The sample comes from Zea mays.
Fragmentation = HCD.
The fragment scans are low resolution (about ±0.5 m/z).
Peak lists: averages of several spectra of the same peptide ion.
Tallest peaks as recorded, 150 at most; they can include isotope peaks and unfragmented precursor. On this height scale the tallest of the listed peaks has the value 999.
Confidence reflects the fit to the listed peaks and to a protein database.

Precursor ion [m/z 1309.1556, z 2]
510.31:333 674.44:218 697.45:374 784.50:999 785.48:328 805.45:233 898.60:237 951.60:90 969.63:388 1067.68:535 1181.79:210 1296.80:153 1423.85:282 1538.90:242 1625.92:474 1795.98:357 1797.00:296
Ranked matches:
- QVFSTQMGLSDQDIVALSGGHTLGR, fairly high
Modified residues: none; Formula: C111H181N33O38S; Cleavages seen: 7 of 24
Fragment matches: 697.45 (y7), 784.50 (y8), 1067.68 (y11), 1423.85 (y14), 1538.90 (y15), 1625.92 (y16), 1795.98 (y18), 898.60 (y18++), 951.60 (y10-NH3), 674.44 (b6-NH3), 805.45 (b7-NH3), 785.48 (y8 iso1), 1797.00 (y18 iso1)